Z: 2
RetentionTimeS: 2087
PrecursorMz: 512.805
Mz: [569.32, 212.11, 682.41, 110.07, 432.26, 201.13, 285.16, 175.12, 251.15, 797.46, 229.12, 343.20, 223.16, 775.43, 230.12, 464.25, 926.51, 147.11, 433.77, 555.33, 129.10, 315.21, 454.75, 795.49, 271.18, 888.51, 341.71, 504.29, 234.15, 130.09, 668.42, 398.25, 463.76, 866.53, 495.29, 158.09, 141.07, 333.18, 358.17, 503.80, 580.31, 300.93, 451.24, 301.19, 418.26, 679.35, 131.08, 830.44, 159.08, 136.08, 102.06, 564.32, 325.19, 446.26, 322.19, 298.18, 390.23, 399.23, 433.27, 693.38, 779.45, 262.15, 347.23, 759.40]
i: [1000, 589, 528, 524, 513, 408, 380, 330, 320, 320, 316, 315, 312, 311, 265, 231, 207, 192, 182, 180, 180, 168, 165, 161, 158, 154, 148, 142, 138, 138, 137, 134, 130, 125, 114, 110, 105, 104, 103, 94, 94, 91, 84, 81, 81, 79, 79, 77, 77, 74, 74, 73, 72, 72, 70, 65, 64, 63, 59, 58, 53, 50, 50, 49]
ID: GTALIHGISR, probability 99%
Modified residues: none | Formula: C44H77N15O13 | Cleavages seen: 7 of 9 | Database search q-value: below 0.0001 | Order taken from the database: G1-T2, G7-I8
Assigned peaks: 175.12 is y(1), 262.15 is y(2), 432.26 is y(4), 569.32 is y(5), 285.16 is y(5)^2, 682.41 is y(6), 341.71 is y(6)^2, 795.49 is y(7), 398.25 is y(7)^2, 866.53 is y(8), 433.77 is y(8)^2, 159.08 is b(2), 230.12 is b(3), 343.20 is b(4), 158.09 is y(1)-NH3, 141.07 is b(2)-H2O, 212.11 is b(3)-H2O, 325.19 is b(4)-H2O, 131.08 is a(2), 315.21 is a(4), 503.80 is precursor-H2O^2, 504.29 is precursor-NH3^2, 201.13 is int. IS, 110.07 is immonium H
Probable co-eluting peptide: HLTEVLGEK, charge 2, m/z 513.29; its peaks: 147.11 is y(1), 251.15 is b(2), 333.18 is y(3), 446.26 is y(4), 580.31 is b(5), 775.43 is y(7), 888.51 is y(8)

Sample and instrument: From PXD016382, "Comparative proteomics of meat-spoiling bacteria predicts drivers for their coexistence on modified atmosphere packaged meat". Conditions of this sample: material: bacterial cells; medium: meat simulation medium; time: exponential growth phase. The proteins underwent trypsin digestion. How were the spectra acquired? On Q Exactive HF-X, using HCD.